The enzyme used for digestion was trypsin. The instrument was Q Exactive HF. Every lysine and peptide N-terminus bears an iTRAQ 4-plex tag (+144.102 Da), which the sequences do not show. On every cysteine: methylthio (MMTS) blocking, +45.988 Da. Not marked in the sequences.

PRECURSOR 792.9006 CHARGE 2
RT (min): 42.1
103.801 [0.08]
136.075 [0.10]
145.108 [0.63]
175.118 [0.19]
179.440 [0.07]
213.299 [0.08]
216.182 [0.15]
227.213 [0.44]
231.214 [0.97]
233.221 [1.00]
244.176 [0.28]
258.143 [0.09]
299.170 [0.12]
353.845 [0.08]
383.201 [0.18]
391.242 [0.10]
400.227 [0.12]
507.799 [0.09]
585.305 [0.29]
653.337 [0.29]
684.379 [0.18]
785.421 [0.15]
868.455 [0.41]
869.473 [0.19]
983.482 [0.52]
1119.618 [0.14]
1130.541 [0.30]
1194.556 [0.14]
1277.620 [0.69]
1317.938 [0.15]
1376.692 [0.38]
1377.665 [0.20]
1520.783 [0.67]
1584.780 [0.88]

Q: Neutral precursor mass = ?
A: Subtract 1.00728 from the m/z and multiply the result by 2: 1583.787 Da.

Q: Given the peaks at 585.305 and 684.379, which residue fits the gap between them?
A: gap=99.074; residue=valine (V); residue mass=99.068

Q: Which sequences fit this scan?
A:
- VFFDM[+15.9949]TVGGAPAGR (confidence 0.99)

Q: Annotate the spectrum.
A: 145.108 [cleaved tag], 175.118 [y1], 216.182 [a1], 244.176 [b1], 383.201 [y4-17], 391.242 [b2], 400.227 [y4], 585.305 [y7], 653.337 [b4], 684.379 [y8], 785.421 [y9], 868.455 [y10-64], 983.482 [y11-64], 1194.556 [y12], 1277.620 [y13-64], 1584.780 [parent]

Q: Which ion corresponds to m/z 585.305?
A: The signal at m/z 585.305 corresponds to y7, namely the last 7 residues (GGAPAGR), charge 1+.

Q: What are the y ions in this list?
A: y1, y4, y7, y8, y9 and y12.